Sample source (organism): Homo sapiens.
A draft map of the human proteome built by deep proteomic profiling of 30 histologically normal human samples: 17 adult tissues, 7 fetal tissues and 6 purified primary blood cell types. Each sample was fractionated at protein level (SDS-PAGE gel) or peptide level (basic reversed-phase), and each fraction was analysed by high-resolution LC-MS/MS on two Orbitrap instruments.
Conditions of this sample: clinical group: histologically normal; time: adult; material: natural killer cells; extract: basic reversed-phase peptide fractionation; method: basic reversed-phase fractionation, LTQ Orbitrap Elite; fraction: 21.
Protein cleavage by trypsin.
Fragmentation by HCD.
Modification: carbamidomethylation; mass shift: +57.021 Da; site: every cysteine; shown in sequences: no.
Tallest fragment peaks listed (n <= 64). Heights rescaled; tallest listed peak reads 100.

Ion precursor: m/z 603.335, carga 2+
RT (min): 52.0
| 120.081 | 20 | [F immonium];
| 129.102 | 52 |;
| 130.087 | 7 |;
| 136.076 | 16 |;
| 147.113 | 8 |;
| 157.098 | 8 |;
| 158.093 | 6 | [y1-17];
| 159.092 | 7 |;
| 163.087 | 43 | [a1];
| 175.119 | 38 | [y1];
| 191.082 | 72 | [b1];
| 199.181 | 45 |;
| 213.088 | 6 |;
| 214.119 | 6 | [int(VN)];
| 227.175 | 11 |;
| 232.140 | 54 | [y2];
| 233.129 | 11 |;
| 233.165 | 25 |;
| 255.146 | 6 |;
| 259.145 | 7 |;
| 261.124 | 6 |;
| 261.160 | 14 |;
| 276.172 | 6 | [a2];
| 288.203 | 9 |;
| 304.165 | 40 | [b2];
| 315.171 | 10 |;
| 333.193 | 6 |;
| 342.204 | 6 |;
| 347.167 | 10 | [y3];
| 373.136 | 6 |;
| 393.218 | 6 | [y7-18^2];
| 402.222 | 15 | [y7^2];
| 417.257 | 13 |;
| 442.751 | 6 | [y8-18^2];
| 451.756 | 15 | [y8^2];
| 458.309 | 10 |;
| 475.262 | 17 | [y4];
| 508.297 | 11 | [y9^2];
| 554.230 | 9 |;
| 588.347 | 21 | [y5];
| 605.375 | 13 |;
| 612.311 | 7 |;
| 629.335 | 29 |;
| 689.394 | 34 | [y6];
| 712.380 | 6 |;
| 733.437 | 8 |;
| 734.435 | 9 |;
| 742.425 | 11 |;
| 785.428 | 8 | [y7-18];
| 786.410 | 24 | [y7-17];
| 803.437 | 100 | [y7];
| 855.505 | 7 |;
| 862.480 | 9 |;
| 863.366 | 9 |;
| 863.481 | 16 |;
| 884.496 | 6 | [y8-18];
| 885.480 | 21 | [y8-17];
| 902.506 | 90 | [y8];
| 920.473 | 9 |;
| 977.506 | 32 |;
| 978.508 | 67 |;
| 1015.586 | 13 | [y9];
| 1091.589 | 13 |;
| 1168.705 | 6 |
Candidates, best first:
1) (carb)-FIVNTLKDGR: 0.99
Calculated mass: 1204.6564 Da | Matched intensity: 55% | Bonds covered: 9 of 9 | Taxon: Homo sapiens